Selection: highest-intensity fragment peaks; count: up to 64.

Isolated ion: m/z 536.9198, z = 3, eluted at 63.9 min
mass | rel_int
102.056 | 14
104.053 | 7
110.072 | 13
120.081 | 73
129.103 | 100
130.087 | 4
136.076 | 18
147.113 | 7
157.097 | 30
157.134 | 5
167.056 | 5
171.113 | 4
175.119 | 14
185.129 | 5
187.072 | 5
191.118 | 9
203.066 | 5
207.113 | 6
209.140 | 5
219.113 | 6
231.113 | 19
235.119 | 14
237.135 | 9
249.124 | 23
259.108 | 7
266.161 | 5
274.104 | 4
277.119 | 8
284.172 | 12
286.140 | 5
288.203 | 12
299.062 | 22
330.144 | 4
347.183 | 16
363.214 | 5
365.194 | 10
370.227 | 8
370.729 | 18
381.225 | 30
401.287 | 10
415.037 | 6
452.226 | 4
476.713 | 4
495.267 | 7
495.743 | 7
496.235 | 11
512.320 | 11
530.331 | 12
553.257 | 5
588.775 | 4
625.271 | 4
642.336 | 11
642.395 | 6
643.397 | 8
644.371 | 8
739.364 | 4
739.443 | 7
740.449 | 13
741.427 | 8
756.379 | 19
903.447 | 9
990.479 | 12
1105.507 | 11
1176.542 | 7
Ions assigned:
| m/z | ion |
|---|---|
| 147.113 | y1 +K |
| 284.172 | y2 +H |
| 381.225 | y3 +P |
| 191.118 | y3^2 |
| 495.267 | y4 +N |
| 642.336 | y5 +F |
| 756.379 | y6 +N |
| 903.447 | y7 +F |
| 452.226 | y7^2 |
| 990.479 | y8 +S |
| 495.743 | y8^2 |
| 1105.507 | y9 +D |
| 553.257 | y9^2 |
| 1176.542 | y10 +A |
| 588.775 | y10^2 |
| 157.097 | b2 +GV |
| 286.140 | b3 +E |
| 130.087 | y1-NH3 |
| 266.161 | y2-H2O |
| 363.214 | y3-H2O |
| 129.103 | a2 |
| 187.072 | internal AD |
| 203.066 | internal DS |
| 219.113 | internal FA |
| 235.119 | internal PH |
| 249.124 | internal EF-CO |
| 259.108 | internal EF-H2O |
| 274.104 | internal ADS |
| 277.119 | internal EF |
| 102.056 | imm E |
| 110.072 | imm H |
| 120.081 | imm F |
Suggested sequence: GVEFADSFNFNPHK
ID confidence: 99%
Competing matches: nothing close
Theoretical neutral mass: 1607.7369 Da
Share of listed intensity explained: 62%
Cleavages seen: 12 of 13
Species: Homo sapiens

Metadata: This one is from Homo sapiens. Conditions of this sample: material: kidney tissue; method: LC-MS/MS, Q Exactive HF. Fragmentation: HCD.